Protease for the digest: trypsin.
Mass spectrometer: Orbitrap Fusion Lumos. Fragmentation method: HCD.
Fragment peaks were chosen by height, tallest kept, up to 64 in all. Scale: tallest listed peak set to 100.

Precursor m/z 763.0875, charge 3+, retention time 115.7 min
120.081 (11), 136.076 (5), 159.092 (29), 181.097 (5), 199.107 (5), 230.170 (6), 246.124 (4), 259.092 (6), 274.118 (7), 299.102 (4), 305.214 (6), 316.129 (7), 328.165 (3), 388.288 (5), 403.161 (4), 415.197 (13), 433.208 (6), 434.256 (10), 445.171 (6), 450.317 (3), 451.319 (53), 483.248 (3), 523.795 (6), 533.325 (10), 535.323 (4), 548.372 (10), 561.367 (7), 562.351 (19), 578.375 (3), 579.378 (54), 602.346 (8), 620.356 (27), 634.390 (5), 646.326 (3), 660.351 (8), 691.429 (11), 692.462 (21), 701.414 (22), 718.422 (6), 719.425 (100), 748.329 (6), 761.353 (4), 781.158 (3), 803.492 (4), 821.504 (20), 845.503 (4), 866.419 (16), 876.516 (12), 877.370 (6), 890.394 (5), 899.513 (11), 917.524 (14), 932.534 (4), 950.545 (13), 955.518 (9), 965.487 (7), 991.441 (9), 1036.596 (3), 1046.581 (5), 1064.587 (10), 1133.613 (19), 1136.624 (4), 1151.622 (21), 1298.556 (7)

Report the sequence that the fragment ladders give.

From precursor m/z 763.0875 and charge 3+, the neutral mass comes to 2286.241 Da.

y-ion ladder, read starting at the C-terminus, from H2O plus a proton (19.018):
y1 451.319: +432.301 = K(+304.21)
y2 579.378: +128.059 = Q
y3 692.462: +113.084 = L/I
y4 821.504: +129.042 = E
y5 950.545: +129.041 = E
y6 1136.624: +186.079 = W
The last y ion falls 1150.62 short of MH+, which corresponds to a gap that this step does not resolve

From the N-terminus, the b series, with one proton (1.007) as its origin:
b1 434.256: +433.249 = E with the terminal +304.21
b2 533.325: +99.069 = V
b3 620.356: +87.031 = S
b4 719.425: +99.069 = V
b6 917.524: +198.099 = tentatively P + T, order unknown
b7 1064.587: +147.063 = F
b8 1151.622: +87.035 = S

Result: [TMTpro]-EVSV[198.099 Da]FSWEELQK[TMTpro], incomplete where a mass is shown. Each L may be isoleucine.

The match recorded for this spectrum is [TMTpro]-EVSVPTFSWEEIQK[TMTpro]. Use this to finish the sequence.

The gap of 198.099 is PT, calculated 198.100.
The peptide's calculated mass is 2286.239 Da.

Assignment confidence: very strong, 99%
Ions assigned: y1 at 451.319, y2 at 579.378, y3 at 692.462, y4 at 821.504, y5 at 950.545, y6 at 1136.624, b1 at 434.256, b2 at 533.325, b3 at 620.356, b4 at 719.425, b6 at 917.524, b7 at 1064.587, b8 at 1151.622, y2-H2O at 561.367, y2-NH3 at 562.351, y4-H2O at 803.492, y5-H2O at 932.534, b3-H2O at 602.346, b4-H2O at 701.414, b6-H2O at 899.513, b7-H2O at 1046.581, b8-H2O at 1133.613, a4 at 691.429, a7 at 1036.596, PT-H2O internal at 181.097, PT internal at 199.107, SW-CO internal at 246.124, EE internal at 259.092, SW internal at 274.118, WE internal at 316.129, SWE internal at 403.161, PTFS internal at 433.208, WEE internal at 445.171, PTFSWE internal at 748.329, imm F at 120.081, imm W at 159.092, whole tag at 305.214